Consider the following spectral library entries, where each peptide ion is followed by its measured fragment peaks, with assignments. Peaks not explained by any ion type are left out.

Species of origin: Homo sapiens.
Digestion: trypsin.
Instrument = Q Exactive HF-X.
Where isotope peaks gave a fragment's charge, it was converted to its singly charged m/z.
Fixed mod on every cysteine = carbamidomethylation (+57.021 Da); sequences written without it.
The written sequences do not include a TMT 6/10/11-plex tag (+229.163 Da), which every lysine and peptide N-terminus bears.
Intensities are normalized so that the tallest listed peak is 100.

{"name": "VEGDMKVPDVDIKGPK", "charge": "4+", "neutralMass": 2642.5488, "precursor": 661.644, "masses": [230.17, 301.24, 329.24, 376.28, 427.18, 458.28, 473.33, 530.35, 630.33, 887.61, 1000.69, 1090.63, 1115.72, 1118.63, 1189.70, 1214.79, 1217.70, 1426.87, 1429.78, 1525.94, 1528.84, 1643.87, 2014.24, 2086.22, 2114.22, 2171.24, 2186.28], "heights": [51, 7, 11, 6, 4, 9, 16, 26, 34, 14, 100, 7, 6, 39, 23, 41, 37, 56, 45, 6, 3, 47, 44, 5, 9, 4, 6], "ion": ["tag ion", "a1", "b1", "y1", "internal PDVD", "b2", "y2", "y3", "b4", "y4", "y5", "a6", "y6", "b6", "a7", "y7", "b7", "y9", "b9", "y10", "b10", "b11", "y12", "a13", "b13", "b14", "y14"]}
Confidence: near certain, 99%

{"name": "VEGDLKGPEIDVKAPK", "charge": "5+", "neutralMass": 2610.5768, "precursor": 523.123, "masses": [102.05, 155.08, 199.11, 227.10, 230.17, 237.17, 284.12, 301.24, 329.24, 376.28, 415.29, 429.30, 458.28, 471.35, 473.33, 515.30, 544.37, 572.36, 630.33, 643.40, 901.62, 1000.69, 1072.68, 1082.66, 1100.67, 1115.72, 1129.70, 1139.69, 1157.69, 1228.80, 1339.84, 1355.79, 1357.86, 1383.79, 1454.90, 1511.92, 1611.90, 2068.23], "heights": [4, 8, 4, 11, 100, 7, 7, 4, 8, 39, 4, 4, 8, 4, 50, 6, 13, 13, 46, 5, 29, 53, 16, 4, 63, 74, 6, 12, 75, 26, 10, 14, 21, 51, 4, 4, 20, 7], "ion": ["imm(E)", "internal GP", "internal PE-CO", "internal PE", "tag ion", "y2++", "internal GPE", "a1", "b1", "y1", "internal KG", "internal KA", "b2", "internal LK", "y2", "b3", "y3", "internal DVK", "b4", "internal GDLK", "y4", "y5", "a6", "b6-H2O", "b6", "y6", "a7", "b7-H2O", "b7", "y7", "y8-H2O", "a9", "y8", "b9", "y9", "y10", "b11", "b13"]}
Confidence: near certain, 99%

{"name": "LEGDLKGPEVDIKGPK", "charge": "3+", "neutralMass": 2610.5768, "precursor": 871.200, "masses": [230.17, 315.26, 343.25, 376.28, 444.31, 472.30, 473.33, 530.35, 557.85, 607.90, 644.35, 887.61, 1000.69, 1114.69, 1115.71, 1135.18, 1171.71, 1397.80, 1440.88, 1497.90, 1611.90, 1968.25, 2082.24, 2139.27], "heights": [100, 22, 32, 25, 5, 8, 9, 23, 7, 4, 26, 7, 60, 6, 4, 4, 8, 13, 6, 16, 41, 39, 15, 5], "ion": ["tag ion", "a1", "b1", "y1", "y4++", "b2", "y2", "y3", "b6++", "y7++", "b4", "y4", "y5", "b6", "y6", "y15++", "b7", "b9", "y9", "y10", "b11", "y12", "b13", "b14"]}
Confidence: near certain, 99%